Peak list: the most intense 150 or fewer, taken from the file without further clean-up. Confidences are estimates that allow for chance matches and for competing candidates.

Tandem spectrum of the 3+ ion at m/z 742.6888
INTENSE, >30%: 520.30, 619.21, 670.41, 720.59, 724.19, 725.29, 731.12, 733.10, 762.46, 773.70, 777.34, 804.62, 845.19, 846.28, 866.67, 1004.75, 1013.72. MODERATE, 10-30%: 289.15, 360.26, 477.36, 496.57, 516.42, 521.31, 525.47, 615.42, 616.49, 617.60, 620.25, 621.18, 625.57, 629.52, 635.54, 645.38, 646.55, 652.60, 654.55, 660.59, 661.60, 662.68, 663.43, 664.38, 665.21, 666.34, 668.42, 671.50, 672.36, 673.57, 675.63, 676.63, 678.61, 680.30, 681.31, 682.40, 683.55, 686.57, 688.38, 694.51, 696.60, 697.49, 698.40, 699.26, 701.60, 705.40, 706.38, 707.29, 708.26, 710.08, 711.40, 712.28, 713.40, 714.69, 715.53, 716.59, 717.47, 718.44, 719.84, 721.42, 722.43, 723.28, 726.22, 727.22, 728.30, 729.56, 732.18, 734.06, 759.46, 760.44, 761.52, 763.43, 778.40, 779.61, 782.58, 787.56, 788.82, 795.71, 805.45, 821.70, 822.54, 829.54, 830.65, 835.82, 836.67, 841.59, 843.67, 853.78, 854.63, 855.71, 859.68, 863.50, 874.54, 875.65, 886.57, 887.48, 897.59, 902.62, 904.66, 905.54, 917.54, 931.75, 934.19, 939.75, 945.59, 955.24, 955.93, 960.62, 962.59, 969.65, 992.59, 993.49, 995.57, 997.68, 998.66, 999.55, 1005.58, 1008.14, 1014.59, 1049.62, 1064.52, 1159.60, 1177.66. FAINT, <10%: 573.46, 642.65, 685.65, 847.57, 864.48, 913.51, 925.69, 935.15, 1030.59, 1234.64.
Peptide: TVFEWVTNSLGSQGTVC(cam)AGGR
Confidence: near certain
Other candidates: none close
Mods: carbamidomethylation on C17 | Calculated mass: 2225.0535 Da | Mass error: -4.0 ppm | Matched intensity: 31% | Measured neutral mass: 2225.045 Da
Fragment matches: 289.15: y3; 360.26: y4; 477.36: b4; 520.30: y5; 521.31: y5 M+1; 525.47: y11^2; 619.21: y6; 620.25: y6 M+1; 625.57: y13^2; 661.60: b12^2; 663.43: b5; 720.59: y7; 721.42: y7 M+1; 733.10: y15^2; 762.46: b6; 763.43: b6 M+1; 777.34: y8; 778.40: y8 M+1; 782.58: y16^2; 804.62: b15^2; 845.19: b16-H2O^2; 863.50: b7; 864.48: b7 M+1; 875.65: y17^2; 905.54: y9; 934.19: b17^2; 969.65: b18^2; 992.59: y10; 1013.72: y19^2; 1049.62: y11; 1064.52: b9; 1177.66: b10; 1234.64: b11

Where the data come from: The peptides result from digestion with trypsin. The mass spectrometer used for acquisition was LTQ Orbitrap Velos. The fragment scans are low resolution (about ±0.5 m/z).